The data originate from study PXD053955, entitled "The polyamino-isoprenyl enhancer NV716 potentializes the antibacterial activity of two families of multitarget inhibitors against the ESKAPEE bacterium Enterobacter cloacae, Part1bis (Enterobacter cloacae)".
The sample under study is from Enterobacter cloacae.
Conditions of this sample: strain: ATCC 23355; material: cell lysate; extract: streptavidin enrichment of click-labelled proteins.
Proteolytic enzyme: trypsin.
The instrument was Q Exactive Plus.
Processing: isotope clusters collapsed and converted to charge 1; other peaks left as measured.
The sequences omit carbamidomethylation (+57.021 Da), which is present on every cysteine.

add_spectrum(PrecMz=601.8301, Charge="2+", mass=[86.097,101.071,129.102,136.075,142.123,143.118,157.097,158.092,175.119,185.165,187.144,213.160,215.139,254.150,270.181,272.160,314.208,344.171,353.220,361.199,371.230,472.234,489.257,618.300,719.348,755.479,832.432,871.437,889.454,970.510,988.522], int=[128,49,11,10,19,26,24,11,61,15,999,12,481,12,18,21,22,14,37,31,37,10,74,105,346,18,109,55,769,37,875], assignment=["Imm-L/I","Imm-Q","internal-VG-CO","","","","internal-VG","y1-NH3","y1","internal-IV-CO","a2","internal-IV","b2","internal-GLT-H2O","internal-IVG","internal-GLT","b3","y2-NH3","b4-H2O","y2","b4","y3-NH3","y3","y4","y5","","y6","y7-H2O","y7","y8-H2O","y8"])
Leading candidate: TIVGLTEQWR - 99%
Molecular formula: C54H87N15O16 | Share of listed intensity explained: 98% | Protein: Carbamate kinase (arcC, A0A7H8U9L9) | Order taken from the database: T1-I2